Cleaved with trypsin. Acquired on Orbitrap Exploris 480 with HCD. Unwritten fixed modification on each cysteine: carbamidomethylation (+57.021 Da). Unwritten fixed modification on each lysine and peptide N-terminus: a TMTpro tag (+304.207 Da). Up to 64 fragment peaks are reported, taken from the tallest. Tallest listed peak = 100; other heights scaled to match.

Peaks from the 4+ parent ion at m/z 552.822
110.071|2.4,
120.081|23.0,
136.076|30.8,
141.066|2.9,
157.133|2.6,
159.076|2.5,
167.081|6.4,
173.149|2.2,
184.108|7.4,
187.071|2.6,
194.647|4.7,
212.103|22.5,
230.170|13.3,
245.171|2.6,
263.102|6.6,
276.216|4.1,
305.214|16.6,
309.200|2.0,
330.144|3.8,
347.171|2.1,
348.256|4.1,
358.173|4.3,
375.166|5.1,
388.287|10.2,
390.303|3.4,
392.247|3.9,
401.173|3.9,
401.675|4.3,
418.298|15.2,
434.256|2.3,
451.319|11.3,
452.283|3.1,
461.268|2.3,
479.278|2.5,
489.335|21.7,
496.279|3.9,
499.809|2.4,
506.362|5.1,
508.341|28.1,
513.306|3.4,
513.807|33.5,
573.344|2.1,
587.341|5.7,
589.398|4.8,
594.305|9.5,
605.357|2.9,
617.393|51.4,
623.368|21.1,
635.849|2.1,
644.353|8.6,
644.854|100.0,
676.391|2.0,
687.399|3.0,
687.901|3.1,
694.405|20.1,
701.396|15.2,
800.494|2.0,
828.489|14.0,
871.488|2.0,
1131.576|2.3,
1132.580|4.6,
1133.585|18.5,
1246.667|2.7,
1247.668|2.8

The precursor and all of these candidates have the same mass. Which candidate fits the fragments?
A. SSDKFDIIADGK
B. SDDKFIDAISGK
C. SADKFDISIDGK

Select A (SSDKFDIIADGK). Matched b and y ions by option: 11 for A, 3 for B and 4 for C.

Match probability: 99%
Fragment assignments: {"644.85": "b6++", "513.81": "b4++", "508.34": "y2", "120.08": "immonium F", "623.37": "y3", "694.41": "y4", "305.21": "tag ion", "701.40": "b7++", "451.32": "y1", "594.31": "b3", "263.10": "FD internal", "587.34": "b5++", "392.25": "b1", "605.36": "y3-H2O", "187.07": "AD internal", "159.08": "AD-CO internal", "479.28": "b2", "461.27": "b2-H2O", "635.85": "b6-H2O++", "676.39": "y4-H2O"}